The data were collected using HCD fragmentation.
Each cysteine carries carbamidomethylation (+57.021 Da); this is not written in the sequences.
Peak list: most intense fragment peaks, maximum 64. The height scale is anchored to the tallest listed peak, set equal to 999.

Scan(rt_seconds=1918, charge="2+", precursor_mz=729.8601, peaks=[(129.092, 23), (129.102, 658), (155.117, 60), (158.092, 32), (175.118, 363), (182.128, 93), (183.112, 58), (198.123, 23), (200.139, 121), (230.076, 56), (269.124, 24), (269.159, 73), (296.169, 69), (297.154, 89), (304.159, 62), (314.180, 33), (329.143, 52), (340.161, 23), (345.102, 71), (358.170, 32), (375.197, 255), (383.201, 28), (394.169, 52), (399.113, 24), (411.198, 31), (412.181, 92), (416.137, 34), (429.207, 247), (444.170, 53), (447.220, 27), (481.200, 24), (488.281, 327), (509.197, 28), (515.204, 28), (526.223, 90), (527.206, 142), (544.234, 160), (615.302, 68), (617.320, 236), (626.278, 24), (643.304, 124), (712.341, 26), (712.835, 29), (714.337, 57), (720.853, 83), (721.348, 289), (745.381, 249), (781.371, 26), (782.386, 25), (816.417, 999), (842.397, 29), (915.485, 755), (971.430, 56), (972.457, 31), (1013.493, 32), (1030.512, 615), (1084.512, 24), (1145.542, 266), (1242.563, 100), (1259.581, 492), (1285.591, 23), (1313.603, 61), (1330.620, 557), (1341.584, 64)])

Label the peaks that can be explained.
175.118 (y1 +R); 304.159 (y2 +E); 375.197 (y3 +A); 488.281 (y4 +I); 617.320 (y5 +E); 745.381 (y6 +Q); 816.417 (y7 +A); 915.485 (y8 +V); 1030.512 (y9 +D); 1145.542 (y10 +D); 1259.581 (y11 +N); 1330.620 (y12 +A); 200.139 (b2 +KA); 314.180 (b3 +N); 429.207 (b4 +D); 544.234 (b5 +D); 643.304 (b6 +V); 714.337 (b7 +A); 842.397 (b8 +Q); 971.430 (b9 +E); 158.092 (y1-NH3); 358.170 (y3-NH3); 1013.493 (y9-NH3); 1242.563 (y11-NH3); 1313.603 (y12-NH3); 182.128 (b2-H2O); 183.112 (b2-NH3); 296.169 (b3-H2O); 297.154 (b3-NH3); 411.198 (b4-H2O); 412.181 (b4-NH3); 526.223 (b5-H2O); 527.206 (b5-NH3); 626.278 (b6-NH3); 720.853 (precursor-H2O++); 721.348 (precursor-NH3++); 230.076 (int ND); 329.143 (int AQE); 345.102 (int NDD); 416.137 (int ANDD); 444.170 (int NDDV)

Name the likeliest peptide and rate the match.
  KANDDVAQEIAER (firm)

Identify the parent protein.
Protein O-glucosyltransferase 1 (POGLUT1, Q8NBL1), residues 329 to 341.

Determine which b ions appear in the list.
b2, b3, b4, b5, b6, b7, b8 and b9.